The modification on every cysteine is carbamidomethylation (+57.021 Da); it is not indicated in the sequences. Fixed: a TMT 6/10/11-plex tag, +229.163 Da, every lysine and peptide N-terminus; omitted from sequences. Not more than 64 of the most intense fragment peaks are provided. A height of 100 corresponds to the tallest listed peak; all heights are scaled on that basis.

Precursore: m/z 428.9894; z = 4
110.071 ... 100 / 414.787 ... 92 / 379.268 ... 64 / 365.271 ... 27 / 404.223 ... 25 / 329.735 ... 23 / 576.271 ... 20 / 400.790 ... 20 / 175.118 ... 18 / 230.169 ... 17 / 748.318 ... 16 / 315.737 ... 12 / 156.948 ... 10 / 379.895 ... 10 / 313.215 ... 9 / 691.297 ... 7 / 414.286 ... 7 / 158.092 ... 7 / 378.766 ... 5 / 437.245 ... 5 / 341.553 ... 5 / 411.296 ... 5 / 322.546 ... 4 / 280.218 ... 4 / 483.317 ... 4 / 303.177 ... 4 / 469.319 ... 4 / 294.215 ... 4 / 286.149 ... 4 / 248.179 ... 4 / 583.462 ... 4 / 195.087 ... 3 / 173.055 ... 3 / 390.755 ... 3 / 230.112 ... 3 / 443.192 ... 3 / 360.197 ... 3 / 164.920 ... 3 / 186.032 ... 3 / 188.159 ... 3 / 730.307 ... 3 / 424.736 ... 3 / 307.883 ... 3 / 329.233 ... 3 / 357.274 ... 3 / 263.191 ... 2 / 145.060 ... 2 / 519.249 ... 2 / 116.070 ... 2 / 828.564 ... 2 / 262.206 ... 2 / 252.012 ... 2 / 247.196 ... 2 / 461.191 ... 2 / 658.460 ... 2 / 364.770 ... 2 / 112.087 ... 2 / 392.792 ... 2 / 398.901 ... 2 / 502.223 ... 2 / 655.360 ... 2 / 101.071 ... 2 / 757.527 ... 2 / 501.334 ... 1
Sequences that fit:
#1 KAVAHGDGDTQR (prob. 0.99)
Modifications: only the fixed ones | Precursor error: -5.0 ppm | Explained intensity: 75% | Bonds covered: 11 of 11 | Protein match: Fatty acid synthase (Fasn, P19096) | Position in protein: 2108-2119 | Organism: Mus musculus | Order not fixed by the main ion series: none
Assignments: [(175.118, "y1"), (303.177, "y2"), (404.223, "y3"), (519.249, "y4"), (576.271, "y5"), (691.297, "y6"), (748.318, "y7"), (443.192, "y8^2"), (294.215, "b1^2"), (658.460, "b2"), (329.735, "b2^2"), (757.527, "b3"), (379.268, "b3^2"), (828.564, "b4"), (414.787, "b4^2"), (483.317, "b5^2"), (322.546, "b5^3"), (341.553, "b6^3"), (379.895, "b7^3"), (398.901, "b8^3"), (655.360, "b9^2"), (437.245, "b9^3"), (158.092, "y1-17"), (286.149, "y2-17"), (502.223, "y4-17"), (730.307, "y7-18"), (424.736, "p-17^4"), (145.060, "internal GD-28"), (173.055, "internal GD"), (195.087, "internal HG"), (230.112, "internal TQ"), (101.071, "imm(Q)"), (110.071, "imm(H)"), (112.087, "imm(R-17)"), (230.169, "intact tag")]

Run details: Sample origin: Mus musculus. Recorded for this sample: material: CD4+ T cell blasts; extract: streptavidin affinity purification; mixed: p110δ-AviTag vs control pull-down, unstimulated vs TCR-stimulated. Digestion protease: trypsin. The instrument was Q Exactive Plus, and the fragmentation method was HCD.